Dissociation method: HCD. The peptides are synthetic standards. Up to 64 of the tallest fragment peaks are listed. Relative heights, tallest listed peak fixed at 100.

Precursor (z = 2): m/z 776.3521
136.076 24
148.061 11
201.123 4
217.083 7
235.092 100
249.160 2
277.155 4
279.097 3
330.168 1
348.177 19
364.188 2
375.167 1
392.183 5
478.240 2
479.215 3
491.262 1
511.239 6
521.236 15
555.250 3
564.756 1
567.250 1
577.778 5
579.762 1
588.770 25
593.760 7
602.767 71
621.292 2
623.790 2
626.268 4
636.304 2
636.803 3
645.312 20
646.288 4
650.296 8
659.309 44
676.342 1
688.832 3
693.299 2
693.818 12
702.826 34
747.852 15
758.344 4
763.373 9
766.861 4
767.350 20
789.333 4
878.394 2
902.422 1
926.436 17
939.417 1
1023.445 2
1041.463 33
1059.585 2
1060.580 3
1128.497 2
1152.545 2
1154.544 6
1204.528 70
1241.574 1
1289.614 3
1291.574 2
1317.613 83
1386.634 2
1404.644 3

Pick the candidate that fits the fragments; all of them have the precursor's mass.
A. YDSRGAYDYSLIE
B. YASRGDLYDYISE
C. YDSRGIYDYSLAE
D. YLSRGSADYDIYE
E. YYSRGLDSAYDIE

(B)
The b and y ion matches total 8 for A, 18 for B, 5 for C, 9 for D and 6 for E.

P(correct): 0.95
Other contenders: YSARGDLYDYISE (0.05)
Peaks accounted for (first sequence): 136.076 [imm Y]; 148.061 [y1]; 201.123 [internal IS]; 217.083 [y2-H2O]; 235.092 [y2]; 249.160 [internal LY-CO]; 277.155 [internal LY]; 279.097 [internal YD]; 330.168 [y3-H2O]; 348.177 [y3]; 364.188 [internal YIS]; 392.183 [internal DLY]; 478.240 [b4]; 479.215 [internal DYIS]; 511.239 [y4]; 521.236 [b9^2+]; 555.250 [internal LYDY]; 593.760 [b10-H2O^2+]; 602.767 [b10^2+]; 626.268 [y5]; 659.309 [b11^2+]; 693.818 [b12-H2O^2+]; 702.826 [b12^2+]; 763.373 [b7]; 767.350 [parent-H2O^2+]; 789.333 [y6]; 902.422 [y7]; 926.436 [b8]; 1023.445 [b9-H2O]; 1041.463 [b9]; 1204.528 [b10]; 1289.614 [a11]; 1317.613 [b11]; 1386.634 [b12-H2O]; 1404.644 [b12]